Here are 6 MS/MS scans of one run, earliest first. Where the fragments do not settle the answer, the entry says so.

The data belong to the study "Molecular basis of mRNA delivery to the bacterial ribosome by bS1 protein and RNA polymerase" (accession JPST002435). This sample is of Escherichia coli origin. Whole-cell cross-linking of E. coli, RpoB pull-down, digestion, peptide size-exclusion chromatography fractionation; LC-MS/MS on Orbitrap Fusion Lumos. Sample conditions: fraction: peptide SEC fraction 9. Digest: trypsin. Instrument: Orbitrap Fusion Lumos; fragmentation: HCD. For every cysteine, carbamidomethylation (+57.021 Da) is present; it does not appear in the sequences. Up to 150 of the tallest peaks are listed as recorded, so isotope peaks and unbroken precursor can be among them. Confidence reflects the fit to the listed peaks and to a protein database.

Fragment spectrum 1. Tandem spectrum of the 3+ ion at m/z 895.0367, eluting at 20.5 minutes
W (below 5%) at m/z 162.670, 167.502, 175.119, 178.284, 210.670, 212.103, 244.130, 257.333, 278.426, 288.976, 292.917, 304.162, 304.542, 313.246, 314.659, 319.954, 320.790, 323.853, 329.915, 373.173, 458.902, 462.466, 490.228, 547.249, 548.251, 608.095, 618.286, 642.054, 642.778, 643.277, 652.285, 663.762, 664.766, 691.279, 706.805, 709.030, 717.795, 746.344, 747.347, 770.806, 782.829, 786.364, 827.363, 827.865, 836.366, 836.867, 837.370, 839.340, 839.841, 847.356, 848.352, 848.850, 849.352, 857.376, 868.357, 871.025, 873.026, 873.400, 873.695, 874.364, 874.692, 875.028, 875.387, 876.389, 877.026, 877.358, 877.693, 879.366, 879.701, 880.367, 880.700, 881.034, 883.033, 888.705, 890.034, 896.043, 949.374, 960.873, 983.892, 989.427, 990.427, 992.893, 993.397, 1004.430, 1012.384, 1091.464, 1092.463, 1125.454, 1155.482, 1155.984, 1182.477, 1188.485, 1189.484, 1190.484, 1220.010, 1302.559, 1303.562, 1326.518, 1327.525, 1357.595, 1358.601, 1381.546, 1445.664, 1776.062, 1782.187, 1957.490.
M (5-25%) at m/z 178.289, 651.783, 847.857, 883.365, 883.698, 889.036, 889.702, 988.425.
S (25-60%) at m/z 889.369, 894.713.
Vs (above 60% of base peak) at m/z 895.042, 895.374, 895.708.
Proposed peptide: KDEPTQSSDPGSQPNSEEQAGGEER + an aluminium ion in place of three protons (+23.958 Da) (site open)
Match confidence: fairly high
Organism: Escherichia coli
Peaks accounted for:
895.042 precursor+++
895.374 precursor+++ isotope
895.708 precursor+++ 2nd isotope
889.369 precursor-H2O+++ isotope
889.036 precursor-H2O+++
889.702 precursor-H2O+++ 2nd isotope
651.783 y12++
836.366 y16++
1302.559 y12+
652.285 y12++ isotope
547.249 y5+
304.162 y2+
618.286 y6+
890.034 precursor-H2O+++ 3rd isotope
1303.562 y12+ isotope
875.387 y8+
836.867 y16++ isotope
1012.384 b9+
1091.464 y10+
373.173 b3+
949.374 y18++
1381.546 b13+
1004.430 y9+
746.344 y7+
1092.463 y10+ isotope
691.279 b13++
548.251 y5+ isotope
642.778 y12-H2O++
747.347 y7+ isotope
786.364 b7+
993.397 y19++ isotope
1188.485 y11-NH3+
857.376 y8-H2O+
1189.484 y11-NH3+ isotope
244.130 b2+
827.865 y16-H2O++ isotope
1190.484 y11-NH3+ 2nd isotope
876.389 y8+ isotope
896.043 precursor+++ 3rd isotope
837.370 y16++ 2nd isotope
175.119 y1+
983.892 y19-H2O++
643.277 y12-H2O++ isotope
706.805 y13-H2O++
992.893 y19++
490.228 y4+
873.400 b8+
960.873 b18-NH3++
827.363 y16-H2O++
212.103 internal-PN

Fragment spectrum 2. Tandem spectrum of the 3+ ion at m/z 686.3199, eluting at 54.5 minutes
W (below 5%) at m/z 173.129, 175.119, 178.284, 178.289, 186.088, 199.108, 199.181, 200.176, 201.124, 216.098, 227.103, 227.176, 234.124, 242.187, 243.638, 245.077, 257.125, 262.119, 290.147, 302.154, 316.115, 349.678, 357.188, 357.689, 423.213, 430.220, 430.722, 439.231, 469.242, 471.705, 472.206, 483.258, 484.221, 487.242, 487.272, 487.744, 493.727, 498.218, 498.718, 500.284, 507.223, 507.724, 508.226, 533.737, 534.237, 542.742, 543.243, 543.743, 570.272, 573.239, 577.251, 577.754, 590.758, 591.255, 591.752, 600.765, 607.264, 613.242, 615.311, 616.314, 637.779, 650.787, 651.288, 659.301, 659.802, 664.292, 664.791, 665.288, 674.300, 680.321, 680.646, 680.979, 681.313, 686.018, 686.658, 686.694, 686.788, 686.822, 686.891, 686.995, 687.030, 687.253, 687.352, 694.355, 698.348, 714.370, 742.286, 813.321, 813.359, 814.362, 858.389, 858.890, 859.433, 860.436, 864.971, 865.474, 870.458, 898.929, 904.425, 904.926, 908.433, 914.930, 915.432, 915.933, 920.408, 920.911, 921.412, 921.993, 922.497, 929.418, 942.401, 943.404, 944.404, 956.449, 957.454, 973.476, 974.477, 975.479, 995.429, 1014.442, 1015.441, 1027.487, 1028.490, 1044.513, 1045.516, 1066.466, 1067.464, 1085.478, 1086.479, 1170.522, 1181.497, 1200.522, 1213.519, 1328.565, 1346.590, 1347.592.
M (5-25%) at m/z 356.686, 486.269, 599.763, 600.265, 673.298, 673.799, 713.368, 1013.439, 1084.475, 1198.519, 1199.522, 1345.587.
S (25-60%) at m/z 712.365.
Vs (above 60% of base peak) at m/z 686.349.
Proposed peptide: unassigned

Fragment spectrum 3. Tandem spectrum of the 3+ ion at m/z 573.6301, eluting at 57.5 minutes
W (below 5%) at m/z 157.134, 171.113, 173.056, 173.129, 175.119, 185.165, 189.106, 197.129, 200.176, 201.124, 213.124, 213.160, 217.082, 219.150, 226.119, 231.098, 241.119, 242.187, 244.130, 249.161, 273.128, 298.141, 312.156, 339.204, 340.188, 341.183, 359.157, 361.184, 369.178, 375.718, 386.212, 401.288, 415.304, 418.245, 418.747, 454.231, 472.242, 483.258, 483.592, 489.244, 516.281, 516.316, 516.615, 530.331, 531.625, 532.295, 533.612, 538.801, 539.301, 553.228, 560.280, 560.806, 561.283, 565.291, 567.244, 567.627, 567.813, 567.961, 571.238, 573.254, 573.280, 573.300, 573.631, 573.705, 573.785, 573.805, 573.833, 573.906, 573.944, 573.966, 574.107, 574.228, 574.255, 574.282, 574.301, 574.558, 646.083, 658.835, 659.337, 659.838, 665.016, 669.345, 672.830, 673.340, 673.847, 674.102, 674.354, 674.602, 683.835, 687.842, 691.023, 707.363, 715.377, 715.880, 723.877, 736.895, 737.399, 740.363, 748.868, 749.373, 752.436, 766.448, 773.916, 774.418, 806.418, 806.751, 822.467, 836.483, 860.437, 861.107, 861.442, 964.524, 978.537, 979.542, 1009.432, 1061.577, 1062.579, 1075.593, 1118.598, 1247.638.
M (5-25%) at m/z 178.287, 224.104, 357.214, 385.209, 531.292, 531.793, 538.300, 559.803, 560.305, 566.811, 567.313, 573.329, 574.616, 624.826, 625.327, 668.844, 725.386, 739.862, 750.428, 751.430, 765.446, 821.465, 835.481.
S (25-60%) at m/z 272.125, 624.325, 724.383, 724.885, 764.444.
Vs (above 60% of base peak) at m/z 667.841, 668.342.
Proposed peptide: unassigned

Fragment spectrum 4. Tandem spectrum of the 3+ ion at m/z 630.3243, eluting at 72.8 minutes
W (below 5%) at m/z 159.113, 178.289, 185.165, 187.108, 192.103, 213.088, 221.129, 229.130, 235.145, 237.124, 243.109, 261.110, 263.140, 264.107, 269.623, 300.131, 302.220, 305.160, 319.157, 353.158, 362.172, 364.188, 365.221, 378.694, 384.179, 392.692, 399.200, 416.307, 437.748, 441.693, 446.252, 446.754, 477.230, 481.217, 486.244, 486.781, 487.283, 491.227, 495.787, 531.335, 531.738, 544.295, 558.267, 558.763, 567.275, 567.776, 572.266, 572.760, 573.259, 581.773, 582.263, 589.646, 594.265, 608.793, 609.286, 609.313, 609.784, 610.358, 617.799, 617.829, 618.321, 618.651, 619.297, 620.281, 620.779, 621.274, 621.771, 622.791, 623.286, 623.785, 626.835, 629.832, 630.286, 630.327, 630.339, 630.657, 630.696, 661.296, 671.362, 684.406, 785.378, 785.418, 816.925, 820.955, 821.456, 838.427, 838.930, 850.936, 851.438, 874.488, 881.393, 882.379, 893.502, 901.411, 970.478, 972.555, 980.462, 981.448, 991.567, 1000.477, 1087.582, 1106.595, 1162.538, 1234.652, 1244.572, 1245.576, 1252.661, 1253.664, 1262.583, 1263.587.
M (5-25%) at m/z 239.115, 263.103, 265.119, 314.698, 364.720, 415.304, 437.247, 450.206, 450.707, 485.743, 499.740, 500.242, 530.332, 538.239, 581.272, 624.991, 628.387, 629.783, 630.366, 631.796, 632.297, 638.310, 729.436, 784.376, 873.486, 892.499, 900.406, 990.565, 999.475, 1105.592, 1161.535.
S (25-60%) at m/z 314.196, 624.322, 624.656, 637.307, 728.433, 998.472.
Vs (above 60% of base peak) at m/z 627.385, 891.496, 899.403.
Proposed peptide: THNQGVFDVYTPDILR(me)
Match confidence: fairly high
Molecular formula: C85H129N23O26
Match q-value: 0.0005
Organism: Escherichia coli
Peaks accounted for:
627.385 y5+
891.496 y7+
899.403 b8+
728.433 y6+
624.322 precursor-H2O+++
998.472 b9+
624.656 precursor-H2O+++ isotope
637.307 b6+
314.196 y5++
892.499 y7+ isotope
450.206 b8++
628.387 y5+ isotope
999.475 b9+ isotope
900.406 b8+ isotope
499.740 b9++
263.103 internal-FD
729.436 y6+ isotope
364.720 y6++
581.272 b10++
1161.535 b10+
415.304 y3+
784.376 b7+
873.486 y7-H2O+
990.565 y8+
1105.592 y9+
500.242 b9++ isotope
450.707 b8++ isotope
265.119 internal-YT
239.115 b2+
638.310 b6+ isotope
314.698 y5++ isotope
624.991 precursor-H2O+++ 2nd isotope
437.247 y7-H2O++
538.239 b5+
530.332 y4+
1262.583 b11+
446.252 y7++
237.124 internal-YT-CO
1162.538 b10+ isotope
581.773 b10++ isotope
622.791 b11-H2O++
630.327 precursor+++
486.781 y8-H2O++
491.227 b9-NH3++
319.157 b6++
991.567 y8+ isotope
481.217 b4+
874.488 y7-H2O+ isotope
365.221 y6++ isotope
1252.661 y10+
620.281 b6-NH3+
785.378 b7+ isotope
1244.572 b11-H2O+
610.358 y5-NH3+
609.313 a6+
362.172 internal-VFD
1106.595 y9+ isotope
981.448 b9-NH3+
970.478 a9+
630.657 precursor+++ isotope
1263.587 b11+ isotope
353.158 b3+
572.760 b10-NH3++
392.692 b7++
1087.582 y9-H2O+
882.379 b8-NH3+
441.693 b8-NH3++
302.220 y2+
446.754 y7++ isotope
972.555 y8-H2O+
901.411 b8+ 2nd isotope
893.502 y7+ 2nd isotope
495.787 y8++
980.462 b9-H2O+
544.295 y9-H2O++
619.297 b6-H2O+
617.829 y10-H2O++
487.283 y8-H2O++ isotope
626.835 y10++
437.748 y7-H2O++ isotope
618.321 y10-NH3++
399.200 internal-NQGV
269.623 b5++
364.188 internal-VYT
816.925 y14-H2O++
263.140 internal-VY
384.179 b7-NH3++
572.266 b10-H2O++
1000.477 b9+ 2nd isotope
881.393 b8-H2O+
235.145 internal-VY-CO
531.335 y4+ isotope
213.088 internal-PD
1234.652 y10-H2O+
243.109 internal-NQ
1253.664 y10+ isotope
300.131 internal-NQG
264.107 internal-FD isotope
261.110 b5-NH3++
1245.576 b11-H2O+ isotope
573.259 b10-NH3++ isotope
416.307 y3+ isotope

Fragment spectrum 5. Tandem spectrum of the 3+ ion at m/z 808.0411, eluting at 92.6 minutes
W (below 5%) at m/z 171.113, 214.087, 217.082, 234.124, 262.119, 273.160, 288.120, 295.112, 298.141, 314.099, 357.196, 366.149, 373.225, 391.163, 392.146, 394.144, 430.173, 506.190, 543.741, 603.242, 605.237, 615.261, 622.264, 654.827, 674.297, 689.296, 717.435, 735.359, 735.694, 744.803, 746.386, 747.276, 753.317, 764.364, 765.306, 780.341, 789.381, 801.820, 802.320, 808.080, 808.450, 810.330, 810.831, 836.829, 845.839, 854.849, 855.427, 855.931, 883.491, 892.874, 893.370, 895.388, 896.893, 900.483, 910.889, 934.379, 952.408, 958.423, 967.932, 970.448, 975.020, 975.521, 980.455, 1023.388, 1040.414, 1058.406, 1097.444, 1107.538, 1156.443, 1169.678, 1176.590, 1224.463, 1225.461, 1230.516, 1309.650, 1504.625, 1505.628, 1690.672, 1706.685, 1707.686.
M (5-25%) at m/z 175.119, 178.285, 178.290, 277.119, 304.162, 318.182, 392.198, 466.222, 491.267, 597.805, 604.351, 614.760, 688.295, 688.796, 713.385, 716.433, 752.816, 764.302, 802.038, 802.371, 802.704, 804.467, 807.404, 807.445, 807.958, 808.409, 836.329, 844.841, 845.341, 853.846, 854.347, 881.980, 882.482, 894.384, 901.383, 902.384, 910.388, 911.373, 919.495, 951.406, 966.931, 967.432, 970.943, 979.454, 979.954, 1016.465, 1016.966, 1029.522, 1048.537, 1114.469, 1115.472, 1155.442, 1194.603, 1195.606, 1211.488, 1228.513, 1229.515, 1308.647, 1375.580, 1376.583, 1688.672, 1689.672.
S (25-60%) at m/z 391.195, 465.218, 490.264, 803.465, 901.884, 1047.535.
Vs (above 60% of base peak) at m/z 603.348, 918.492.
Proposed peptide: VAFM(ox)PW(diox)NGYNFEDSILVSER
Match confidence: fairly high
Molecular formula: C109H156N26O35S
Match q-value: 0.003
Organism: Escherichia coli
Peaks accounted for:
603.348 y5+
918.492 y8+
490.264 y4+
391.195 y3+
1047.535 y9+
465.218 b4+
803.465 y7+
1228.513 b10+
716.433 y6+
1194.603 y10+
919.495 y8+ isotope
1114.469 b9+
604.351 y5+ isotope
979.954 y16++ isotope
1048.537 y9+ isotope
1229.515 b10+ isotope
979.454 y16++
318.182 b3+
1308.647 y11+
951.406 b8+
1688.672 b14-H2O+
1195.606 y10+ isotope
1689.672 b14-H2O+ isotope
764.302 internal-PW(diox)NGYN
1375.580 b11+
491.267 y4+ isotope
304.162 y2+
1115.472 b9+ isotope
894.384 b7+
804.467 y7+ isotope
802.371 precursor-H2O+++ isotope
175.119 y1+
1029.522 y9-H2O+
802.704 precursor-H2O+++ 2nd isotope
802.038 precursor-H2O+++
1376.583 b11+ isotope
597.805 y10++
466.222 b4+ isotope
1211.488 b10-NH3+
970.943 y16-NH3++
277.119 internal-FE
392.198 y3+ isotope
717.435 y6+ isotope
1309.650 y11+ isotope
262.119 internal-NF
780.341 b6+
1097.444 b9-NH3+
900.483 y8-H2O+
1504.625 b12+
234.124 internal-NF-CO
171.113 b2+
952.408 b8+ isotope
391.163 internal-NFE
392.146 internal-FED
366.149 internal-AFM(ox)
295.112 internal-FM(ox)
970.448 y16-H2O++
1707.686 b14+ isotope
654.827 y11++
1706.685 b14+
980.455 y16++ 2nd isotope
895.388 b7+ isotope
1230.516 b10+ 2nd isotope
430.173 internal-PW(diox)N
1690.672 b14-H2O+ 2nd isotope
934.379 b8-NH3+
506.190 internal-NFED
765.306 internal-PW(diox)NGYN isotope
1505.628 b12+ isotope
217.082 internal-SE
1176.590 y10-H2O+

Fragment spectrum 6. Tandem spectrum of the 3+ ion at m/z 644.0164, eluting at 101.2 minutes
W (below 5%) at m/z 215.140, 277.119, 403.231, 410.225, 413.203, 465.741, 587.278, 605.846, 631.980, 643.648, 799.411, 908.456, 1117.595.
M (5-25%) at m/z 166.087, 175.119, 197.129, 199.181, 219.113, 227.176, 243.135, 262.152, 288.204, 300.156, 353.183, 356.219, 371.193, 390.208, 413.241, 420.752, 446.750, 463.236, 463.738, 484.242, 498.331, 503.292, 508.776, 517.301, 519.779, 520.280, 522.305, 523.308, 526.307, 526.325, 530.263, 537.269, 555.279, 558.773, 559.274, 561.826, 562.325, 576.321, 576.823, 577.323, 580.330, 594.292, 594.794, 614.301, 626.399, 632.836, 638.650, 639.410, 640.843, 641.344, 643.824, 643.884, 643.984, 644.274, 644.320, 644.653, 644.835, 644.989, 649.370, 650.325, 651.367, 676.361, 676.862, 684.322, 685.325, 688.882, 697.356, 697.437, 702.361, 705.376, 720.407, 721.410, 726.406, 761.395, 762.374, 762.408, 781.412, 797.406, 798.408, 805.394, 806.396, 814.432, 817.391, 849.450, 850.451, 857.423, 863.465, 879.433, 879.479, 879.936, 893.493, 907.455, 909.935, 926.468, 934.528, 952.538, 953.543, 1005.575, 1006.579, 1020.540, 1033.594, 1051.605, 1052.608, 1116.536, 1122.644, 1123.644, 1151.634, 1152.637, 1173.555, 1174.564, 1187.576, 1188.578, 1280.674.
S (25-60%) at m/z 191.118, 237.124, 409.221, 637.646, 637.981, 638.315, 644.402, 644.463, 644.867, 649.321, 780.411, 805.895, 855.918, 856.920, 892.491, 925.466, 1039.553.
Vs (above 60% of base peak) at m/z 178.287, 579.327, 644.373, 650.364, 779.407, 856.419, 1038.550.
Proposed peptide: KD(-h2o)LSEELQILEAGLFSR
Match confidence: very low
Alternative assignments: KDLS(-h2o)EELQILEAGLFSR (very low); KDLSE(-h2o)ELQILEAGLFSR (very low)
Organism: Escherichia coli
Peaks accounted for, taking the likeliest candidate:
779.407 y7+
579.327 y5+
650.364 y6+
1038.550 b9+
925.466 b8+
780.411 y7+ isotope
409.221 y3+
1039.553 b9+ isotope
892.491 y8+
926.468 b8+ isotope
519.779 b9++
580.330 y5+ isotope
651.367 y6+ isotope
537.269 b5-H2O+
522.305 y4+
641.344 b11++ isotope
243.135 internal-EL
684.322 b6+
446.750 y8++
797.406 b7+
640.843 b11++
199.181 internal-IL-CO
227.176 internal-IL
520.280 b9++ isotope
576.321 b10++
262.152 y2+
463.236 b8++
555.279 b5+
1020.540 b9-H2O+
1005.575 y9+
676.361 b12++
576.823 b10++ isotope
893.493 y8+ isotope
1123.644 a10+
676.862 b12++ isotope
1151.634 b10+
175.119 y1+
761.395 y7-H2O+
523.308 y4+ isotope
781.412 y7+ 2nd isotope
907.455 b8-H2O+
577.323 b10++ 2nd isotope
1280.674 b11+
353.183 internal-ELQ-H2O
371.193 internal-ELQ
798.408 b7+ isotope
463.738 b8++ isotope
762.374 y7-NH3+
1152.637 b10+ isotope
503.292 y9++
685.325 b6+ isotope
1006.579 y9+ isotope
390.208 y7++
356.219 internal-ILE
215.140 internal-EL-CO
410.225 y3+ isotope
799.411 b7+ 2nd isotope
908.456 b8-H2O+ isotope